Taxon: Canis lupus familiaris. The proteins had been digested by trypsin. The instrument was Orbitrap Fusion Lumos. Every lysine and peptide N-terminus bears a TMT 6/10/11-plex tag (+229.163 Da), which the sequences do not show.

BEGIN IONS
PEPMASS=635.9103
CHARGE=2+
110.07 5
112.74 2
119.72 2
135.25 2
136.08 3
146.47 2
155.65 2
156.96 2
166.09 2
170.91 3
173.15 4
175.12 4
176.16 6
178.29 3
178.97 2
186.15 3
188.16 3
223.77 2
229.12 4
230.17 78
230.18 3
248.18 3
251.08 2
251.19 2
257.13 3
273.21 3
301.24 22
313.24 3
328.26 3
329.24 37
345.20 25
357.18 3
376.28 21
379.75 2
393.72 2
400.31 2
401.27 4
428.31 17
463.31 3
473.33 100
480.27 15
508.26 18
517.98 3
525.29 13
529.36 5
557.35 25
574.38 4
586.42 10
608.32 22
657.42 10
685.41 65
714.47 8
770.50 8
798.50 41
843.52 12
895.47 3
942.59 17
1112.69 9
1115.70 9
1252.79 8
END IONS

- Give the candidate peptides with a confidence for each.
  1. VVEQIPK (0.99)

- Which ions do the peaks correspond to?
  y1 = 376.28; y2 = 473.33; y3 = 586.42; y4 = 714.47; y5 = 843.52; y6 = 942.59; b1 = 329.24; b2 = 428.31; b3 = 557.35; b4 = 685.41; b5 = 798.50; a1 = 301.24; a2 = 400.31; a3 = 529.36; a4 = 657.42; a5 = 770.50; internal-VE = 229.12; internal-VEQ = 357.18; cleaved tag = 230.17

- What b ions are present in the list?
  b1, b2, b3, b4 and b5.

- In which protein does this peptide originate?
  Dystonin (DST, A0A8I3NGF3), residues 1932 to 1938.

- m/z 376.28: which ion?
  m/z 376.28 represents y1, namely the last residue (K), charge 1+.

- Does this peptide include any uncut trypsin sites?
  The peptide contains none.